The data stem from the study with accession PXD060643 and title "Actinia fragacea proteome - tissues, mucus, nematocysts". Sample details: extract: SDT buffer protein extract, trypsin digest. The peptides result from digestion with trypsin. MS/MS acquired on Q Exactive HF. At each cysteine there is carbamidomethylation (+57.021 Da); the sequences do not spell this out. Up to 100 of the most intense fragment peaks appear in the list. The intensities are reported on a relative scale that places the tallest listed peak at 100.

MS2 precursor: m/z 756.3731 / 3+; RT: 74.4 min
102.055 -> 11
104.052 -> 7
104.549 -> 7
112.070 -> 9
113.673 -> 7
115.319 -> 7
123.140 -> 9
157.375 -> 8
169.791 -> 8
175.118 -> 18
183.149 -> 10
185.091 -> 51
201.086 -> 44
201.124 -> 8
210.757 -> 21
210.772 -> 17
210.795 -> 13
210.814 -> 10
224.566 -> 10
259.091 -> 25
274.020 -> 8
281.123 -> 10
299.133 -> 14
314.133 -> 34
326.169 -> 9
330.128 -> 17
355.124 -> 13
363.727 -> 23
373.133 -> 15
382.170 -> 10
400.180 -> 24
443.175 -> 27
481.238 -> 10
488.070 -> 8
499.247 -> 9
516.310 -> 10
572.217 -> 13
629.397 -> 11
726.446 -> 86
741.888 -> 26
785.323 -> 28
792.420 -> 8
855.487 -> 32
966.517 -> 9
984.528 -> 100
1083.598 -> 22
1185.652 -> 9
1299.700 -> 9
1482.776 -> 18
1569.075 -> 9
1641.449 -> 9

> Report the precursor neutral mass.
2266.097 Da; that is (m/z − 1.00728) times 3.

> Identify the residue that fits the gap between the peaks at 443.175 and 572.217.
Observed 129.042, residue mass 129.043, matched to glutamate (E).

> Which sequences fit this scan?
(ac)-AAEEENVPSNTVEEPLDLIR
Est. probability: 99%

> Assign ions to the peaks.
m/z 102.055: immonium E
m/z 175.118: y1+
m/z 185.091: b2+
m/z 201.086: int(AE)
m/z 201.124: int(TV)
m/z 259.091: int(EE)
m/z 281.123: int(PSN-H2O)
m/z 299.133: int(PSN)
m/z 314.133: b3+
m/z 326.169: int(PLD)
m/z 330.128: int(AEE)
m/z 355.124: int(EEN-H2O)
m/z 363.727: y6++
m/z 373.133: int(EEN)
m/z 400.180: int(PSNT)
m/z 443.175: b4+
m/z 499.247: int(PSNTV)
m/z 516.310: y4+
m/z 572.217: b5+
m/z 629.397: y5+
m/z 726.446: y6+
m/z 741.888: y13++
m/z 785.323: b7+
m/z 855.487: y7+
m/z 966.517: y8-H2O+
m/z 984.528: y8+
m/z 1083.598: y9+
m/z 1482.776: y13+